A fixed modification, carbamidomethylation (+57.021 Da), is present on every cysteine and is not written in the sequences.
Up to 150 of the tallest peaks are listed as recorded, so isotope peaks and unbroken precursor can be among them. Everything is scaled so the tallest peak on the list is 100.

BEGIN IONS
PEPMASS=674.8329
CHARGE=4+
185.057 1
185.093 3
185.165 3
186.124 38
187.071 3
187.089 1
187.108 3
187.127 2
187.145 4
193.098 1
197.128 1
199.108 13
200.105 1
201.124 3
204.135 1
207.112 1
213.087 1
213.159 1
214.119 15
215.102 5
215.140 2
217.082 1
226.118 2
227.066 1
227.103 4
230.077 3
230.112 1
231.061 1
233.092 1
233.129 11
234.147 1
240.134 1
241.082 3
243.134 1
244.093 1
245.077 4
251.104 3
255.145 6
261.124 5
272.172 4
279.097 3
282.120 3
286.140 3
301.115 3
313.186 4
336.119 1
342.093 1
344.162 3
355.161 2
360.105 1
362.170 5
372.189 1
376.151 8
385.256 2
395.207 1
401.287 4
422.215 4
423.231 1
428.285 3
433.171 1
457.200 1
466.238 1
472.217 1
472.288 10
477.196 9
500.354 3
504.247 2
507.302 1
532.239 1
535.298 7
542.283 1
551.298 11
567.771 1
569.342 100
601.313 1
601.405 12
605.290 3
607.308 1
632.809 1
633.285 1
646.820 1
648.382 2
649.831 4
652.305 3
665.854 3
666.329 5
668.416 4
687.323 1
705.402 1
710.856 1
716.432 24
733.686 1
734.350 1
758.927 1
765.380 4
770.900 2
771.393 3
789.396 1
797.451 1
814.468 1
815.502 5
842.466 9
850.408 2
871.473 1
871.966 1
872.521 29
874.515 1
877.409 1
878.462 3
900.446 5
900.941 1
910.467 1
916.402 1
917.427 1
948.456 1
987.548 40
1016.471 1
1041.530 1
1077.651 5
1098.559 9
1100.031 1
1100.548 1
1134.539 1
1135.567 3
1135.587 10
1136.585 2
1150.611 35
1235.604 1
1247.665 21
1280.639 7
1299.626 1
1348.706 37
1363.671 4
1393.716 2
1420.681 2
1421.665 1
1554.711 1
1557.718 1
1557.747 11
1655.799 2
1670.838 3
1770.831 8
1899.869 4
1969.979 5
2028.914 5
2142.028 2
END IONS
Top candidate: NVAHLLGHPEETIEDDEEVPSLPR
Estimated probability: 99%
Other candidates: n/a
Modified residues: none
Elemental formula: C116H182N32O42
Precursor error: -2.4 ppm
Explained intensity: 34%
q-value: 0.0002
From protein: Glc8 protein (BJF96_g6818, A0A2J8DPC8)
Taxon: Verticillium dahliae
Measured neutral mass: 2695.302 Da
Peak annotations:
y2: 272.17
y3: 385.26
y4: 472.29
y5: 569.34
y6: 668.42
y7: 797.45
y9: 1041.53
b2: 214.12
b4: 422.22
b5: 535.30
b6: 648.38
b7: 705.40
b8: 842.47
b12(2+): 649.83
b14(2+): 770.90
b15: 1655.80
b16: 1770.83
b17: 1899.87
b18: 2028.91
y2-NH3: 255.15
y18-NH3(2+): 1016.47
b12-H2O: 1280.64
b13-H2O: 1393.72
b16-NH3(2+): 877.41
a2: 186.12
a5: 507.30
a8: 814.47
internal EDD-H2O: 342.09
internal EDD: 360.11

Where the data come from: Sample organism: Verticillium dahliae JR2. Conditions of this sample: strain: JR2; material: mycelium; medium: potato dextrose medium; time: 5 days growth; extract: GFP-Trap pull-down eluate. Protein digestion was performed with trypsin. The mass spectrometer was Q Exactive HF. These are deconvoluted peaks, so an ion of higher charge, the precursor included, can appear at its 1+ m/z.